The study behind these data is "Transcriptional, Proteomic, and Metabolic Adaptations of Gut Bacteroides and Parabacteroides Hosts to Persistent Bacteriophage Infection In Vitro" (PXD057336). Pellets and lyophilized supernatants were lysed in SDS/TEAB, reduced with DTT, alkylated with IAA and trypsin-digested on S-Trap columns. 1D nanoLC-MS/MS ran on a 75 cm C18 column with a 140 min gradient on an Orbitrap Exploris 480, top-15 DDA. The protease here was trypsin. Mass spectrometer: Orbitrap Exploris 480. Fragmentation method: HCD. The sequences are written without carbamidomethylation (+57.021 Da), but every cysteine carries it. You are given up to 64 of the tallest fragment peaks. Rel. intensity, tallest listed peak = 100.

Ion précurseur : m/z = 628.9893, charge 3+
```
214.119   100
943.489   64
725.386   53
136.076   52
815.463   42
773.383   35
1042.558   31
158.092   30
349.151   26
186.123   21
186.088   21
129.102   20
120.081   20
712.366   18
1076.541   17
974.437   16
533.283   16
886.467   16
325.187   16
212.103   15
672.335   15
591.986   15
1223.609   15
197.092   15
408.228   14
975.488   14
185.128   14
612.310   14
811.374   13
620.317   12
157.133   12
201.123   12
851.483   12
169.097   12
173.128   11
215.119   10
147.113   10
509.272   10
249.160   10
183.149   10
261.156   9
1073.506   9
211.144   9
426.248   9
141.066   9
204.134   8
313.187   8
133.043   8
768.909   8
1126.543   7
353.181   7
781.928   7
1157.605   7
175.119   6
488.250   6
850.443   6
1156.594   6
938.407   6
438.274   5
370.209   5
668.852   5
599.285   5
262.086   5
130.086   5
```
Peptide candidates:
  NAYISIFTCPSVAKEGK (0.99)
Mods: only the fixed ones | Chemical formula: C84H133N21O26S | Calculated mass: 1883.9451 Da | Mass error: +0.5 ppm | Cleavages seen: 10 of 16 | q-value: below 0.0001
Peak annotations: imm(F) = 120.081 | y1-H2O = 129.102 | y1-NH3 = 130.086 | imm(C(cam)) = 133.043 | imm(Y) = 136.076 | y1 = 147.113 | a2 = 158.092 | b2 = 186.088 | y2-H2O = 186.123 | y2 = 204.134 | b3 = 349.151 | y9²⁺ = 488.250 | y11²⁺ = 612.310 | y12²⁺ = 668.852 | y13²⁺ = 712.366 | y14²⁺ = 768.909 | y8 = 815.463 | y15²⁺ = 850.443 | y9 = 975.488 | y10 = 1076.541 | y11 = 1223.609
Likely also present: VNVGLTYTFGGK/2 at m/z 628.34, with b2 = 214.119 | y3 = 261.156 | b3 = 313.187 | b4 = 370.209 | y5 = 509.272 | y6 = 672.335 | y7 = 773.383 | y8 = 886.467 | y9 = 943.489 | y10 = 1042.558 | y11 = 1156.594